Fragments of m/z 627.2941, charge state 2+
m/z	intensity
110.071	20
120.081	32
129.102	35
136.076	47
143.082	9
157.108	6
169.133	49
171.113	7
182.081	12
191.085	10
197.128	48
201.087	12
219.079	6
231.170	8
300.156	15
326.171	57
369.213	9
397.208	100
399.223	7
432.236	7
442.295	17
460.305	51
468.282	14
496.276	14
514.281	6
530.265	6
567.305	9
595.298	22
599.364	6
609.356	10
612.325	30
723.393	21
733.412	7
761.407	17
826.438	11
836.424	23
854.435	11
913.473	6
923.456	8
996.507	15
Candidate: RQFYKMSMY
Match confidence: 0.99
Mods: none
Elemental formula: C57H84N14O14S2
Bond coverage: 5 of 8
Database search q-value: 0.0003
Taxon: Homo sapiens
Neutral mass: 1252.574 Da
Order not fixed by the main ion series: R1-F3, S7-M8
Assigned peaks: 120.081 [immonium F] | 136.076 [immonium Y] | 182.081 [y(1)] | 432.236 [b(3)] | 567.305 [a(4)] | 595.298 [b(4)] | 723.393 [b(5)] | 826.438 [a(6)] | 836.424 [b(6)-H2O] | 854.435 [b(6)] | 923.456 [b(7)-H2O]

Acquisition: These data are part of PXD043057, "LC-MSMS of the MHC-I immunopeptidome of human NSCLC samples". The sample was prepared from Homo sapiens. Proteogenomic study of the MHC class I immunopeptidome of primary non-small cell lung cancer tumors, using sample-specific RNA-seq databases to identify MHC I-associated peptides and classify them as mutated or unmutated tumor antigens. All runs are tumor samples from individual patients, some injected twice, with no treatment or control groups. Sample details: material: lung tumor tissue; clinical group: non-small cell lung carcinoma; extract: MHC class I immunoprecipitation (W6/32), eluted peptides. Peptides analyzed as is, no protease digest. Instrument = orbitrap.